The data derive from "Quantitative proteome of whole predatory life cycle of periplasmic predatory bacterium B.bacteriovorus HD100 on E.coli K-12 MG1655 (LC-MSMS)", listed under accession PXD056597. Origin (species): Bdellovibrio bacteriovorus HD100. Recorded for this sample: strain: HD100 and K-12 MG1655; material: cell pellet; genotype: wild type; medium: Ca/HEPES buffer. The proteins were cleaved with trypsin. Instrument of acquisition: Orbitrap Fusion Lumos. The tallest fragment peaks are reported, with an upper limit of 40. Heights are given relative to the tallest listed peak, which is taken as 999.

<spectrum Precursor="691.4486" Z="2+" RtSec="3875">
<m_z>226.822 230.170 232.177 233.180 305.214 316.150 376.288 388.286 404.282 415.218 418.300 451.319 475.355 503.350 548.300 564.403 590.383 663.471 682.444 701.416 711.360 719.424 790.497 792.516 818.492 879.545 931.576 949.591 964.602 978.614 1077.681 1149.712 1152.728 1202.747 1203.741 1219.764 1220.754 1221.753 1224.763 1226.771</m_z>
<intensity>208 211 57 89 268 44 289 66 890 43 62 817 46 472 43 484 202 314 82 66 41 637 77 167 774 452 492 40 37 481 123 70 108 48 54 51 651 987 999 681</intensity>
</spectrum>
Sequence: [TMTpro]-VVSEVIK[TMTpro] [99%]
Modifications: a TMTpro tag on the N-terminus and a TMTpro tag on K7 | Molecular formula: C51[13C]14H114N10[15N]4O17 | Precursor mass error: -0.8 ppm | Bonds covered: 6 of 6 | From protein: Glutamyl-tRNA amidotransferase (Bd0240, Q6MR59) | Protein positions: 138-144 | Taxon: Bdellovibrio bacteriovorus | Observed mass: 1380.883 Da
Fragment matches:
| m/z | ion |
|---|---|
| 451.319 | y1 |
| 564.403 | y2 |
| 663.471 | y3 |
| 792.516 | y4 |
| 879.545 | y5 |
| 978.614 | y6 |
| 404.282 | b1 |
| 503.350 | b2 |
| 590.383 | b3 |
| 719.424 | b4 |
| 818.492 | b5 |
| 931.576 | b6 |
| 701.416 | b4-H2O |
| 376.288 | a1 |
| 475.355 | a2 |
| 790.497 | a5 |
| 682.444 | precursor-H2O^2 |
| 316.150 | int VSE |
| 415.218 | int VSEV |
| 305.214 | tag ion |